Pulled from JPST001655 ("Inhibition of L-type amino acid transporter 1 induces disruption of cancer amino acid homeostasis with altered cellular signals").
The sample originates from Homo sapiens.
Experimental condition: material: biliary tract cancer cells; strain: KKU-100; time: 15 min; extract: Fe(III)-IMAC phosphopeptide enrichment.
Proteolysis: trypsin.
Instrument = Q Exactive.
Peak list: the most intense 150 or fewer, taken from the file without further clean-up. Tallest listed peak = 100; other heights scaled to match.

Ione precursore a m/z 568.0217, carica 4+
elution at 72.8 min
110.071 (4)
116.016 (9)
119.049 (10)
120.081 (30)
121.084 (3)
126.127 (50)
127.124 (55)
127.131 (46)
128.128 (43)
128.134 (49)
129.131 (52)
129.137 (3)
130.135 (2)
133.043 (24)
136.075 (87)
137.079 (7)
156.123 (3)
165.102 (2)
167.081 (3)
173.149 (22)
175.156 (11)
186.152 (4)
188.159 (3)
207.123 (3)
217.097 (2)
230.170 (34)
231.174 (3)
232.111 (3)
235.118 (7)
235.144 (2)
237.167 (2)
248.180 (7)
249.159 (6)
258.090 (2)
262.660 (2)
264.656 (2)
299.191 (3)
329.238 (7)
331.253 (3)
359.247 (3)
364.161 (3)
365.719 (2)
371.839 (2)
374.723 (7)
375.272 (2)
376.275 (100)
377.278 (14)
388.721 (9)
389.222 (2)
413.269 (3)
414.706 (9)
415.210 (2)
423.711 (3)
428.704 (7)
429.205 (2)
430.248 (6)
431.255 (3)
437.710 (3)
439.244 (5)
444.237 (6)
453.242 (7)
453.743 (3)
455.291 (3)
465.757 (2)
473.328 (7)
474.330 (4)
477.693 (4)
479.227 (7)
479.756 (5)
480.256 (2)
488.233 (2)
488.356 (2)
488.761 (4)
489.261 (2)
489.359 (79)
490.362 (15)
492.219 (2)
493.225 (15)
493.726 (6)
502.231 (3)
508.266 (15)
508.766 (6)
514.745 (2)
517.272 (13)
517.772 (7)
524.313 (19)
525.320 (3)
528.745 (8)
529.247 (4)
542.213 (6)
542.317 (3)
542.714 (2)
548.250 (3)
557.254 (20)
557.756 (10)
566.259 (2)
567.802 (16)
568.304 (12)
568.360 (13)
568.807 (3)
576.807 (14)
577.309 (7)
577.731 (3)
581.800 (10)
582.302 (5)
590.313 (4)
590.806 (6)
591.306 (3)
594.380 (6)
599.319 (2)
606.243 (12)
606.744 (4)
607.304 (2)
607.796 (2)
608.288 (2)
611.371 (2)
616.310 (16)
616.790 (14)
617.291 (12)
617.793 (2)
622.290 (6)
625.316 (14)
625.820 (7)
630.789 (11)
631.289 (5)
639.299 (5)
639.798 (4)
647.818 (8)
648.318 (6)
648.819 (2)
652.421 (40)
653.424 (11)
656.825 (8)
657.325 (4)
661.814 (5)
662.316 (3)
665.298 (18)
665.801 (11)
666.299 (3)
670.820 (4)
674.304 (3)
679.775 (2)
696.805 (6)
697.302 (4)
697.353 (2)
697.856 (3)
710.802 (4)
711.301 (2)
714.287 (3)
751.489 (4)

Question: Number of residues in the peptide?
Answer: Number of residues: 14.

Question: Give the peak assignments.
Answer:
110.071: imm H
120.081: imm F
121.084: imm F iso1
126.127: reporter
127.124: reporter
127.131: reporter
128.128: reporter
128.134: reporter
129.131: reporter
129.137: reporter
130.135: reporter
133.043: imm C(cam)
136.075: imm Y
137.079: imm Y iso1
207.123: int(PH-28)
230.170: whole tag
231.174: whole tag iso1
235.118: int(PH)
359.247: y1-17
364.161: int(PHE)
376.275: y1
377.278: y1 iso1
428.704: b5-98^2
429.205: b5-98^2 iso1
455.291: b2-98
477.693: b5^2
489.359: y2
490.362: y2 iso1
492.219: int(PHEAG)
493.225: b6-98^2
493.726: b6-98^2 iso1
517.272: y11^3
528.745: b7-98^2
529.247: b7-98^2 iso1
542.213: b6^2
542.714: b6^2 iso1
557.254: b8-98^2
557.756: b8-98^2 iso1
577.731: b7^2
606.243: b8^2
606.744: b8^2 iso1
622.290: b3-98
630.789: b9-98^2
631.289: b9-98^2 iso1
652.421: y3
653.424: y3 iso1
679.775: b9^2
710.802: b10-98^2
711.301: b10-98^2 iso1
751.489: y4

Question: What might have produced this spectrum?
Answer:
- [+229.1629]-S[+79.9663]RS[+79.9663]PHEAGFC[+57.0215]VYLK[+229.1629] - very high, 99%

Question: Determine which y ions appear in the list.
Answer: y1, y2, y3, y4 and y11.

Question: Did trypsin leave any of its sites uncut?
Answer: 1, after R2.

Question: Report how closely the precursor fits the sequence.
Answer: The theoretical value, m/z 568.0215, yields a relative error of +0.3 ppm.